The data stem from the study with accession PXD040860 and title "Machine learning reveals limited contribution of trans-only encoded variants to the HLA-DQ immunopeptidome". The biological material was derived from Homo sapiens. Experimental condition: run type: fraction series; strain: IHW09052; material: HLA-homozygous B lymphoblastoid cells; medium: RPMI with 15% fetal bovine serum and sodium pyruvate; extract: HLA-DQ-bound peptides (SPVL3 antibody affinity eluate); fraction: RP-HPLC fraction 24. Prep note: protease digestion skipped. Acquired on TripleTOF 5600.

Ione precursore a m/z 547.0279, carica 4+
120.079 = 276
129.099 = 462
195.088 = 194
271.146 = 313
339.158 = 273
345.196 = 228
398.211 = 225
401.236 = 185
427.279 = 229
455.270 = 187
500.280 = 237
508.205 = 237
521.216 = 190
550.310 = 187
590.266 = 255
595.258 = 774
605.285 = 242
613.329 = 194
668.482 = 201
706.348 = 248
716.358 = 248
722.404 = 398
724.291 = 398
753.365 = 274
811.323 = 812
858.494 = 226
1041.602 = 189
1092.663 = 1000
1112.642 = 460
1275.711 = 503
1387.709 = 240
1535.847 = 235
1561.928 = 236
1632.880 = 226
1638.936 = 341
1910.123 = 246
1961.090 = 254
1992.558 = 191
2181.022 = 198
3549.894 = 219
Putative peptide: IHFKSSVISIYVSESMDRS - very likely
Molecular formula: C96H153N25O31S | Precursor error: -2.7 ppm | Intensity explained: 33% | Cleavages seen: 7 of 18 | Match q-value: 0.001 | Protein's organism: Homo sapiens | Precursor neutral mass: 2184.082 Da | Residues the ladder does not order: I1-F3, K4-S9, S15-S19
What each peak is: F immonium at 120.079, b3 at 398.211, b9(2+) at 500.280, y5 at 595.258, b13-H2O(2+) at 722.404, y6 at 724.291, y7 at 811.323, b10 at 1112.642, b11 at 1275.711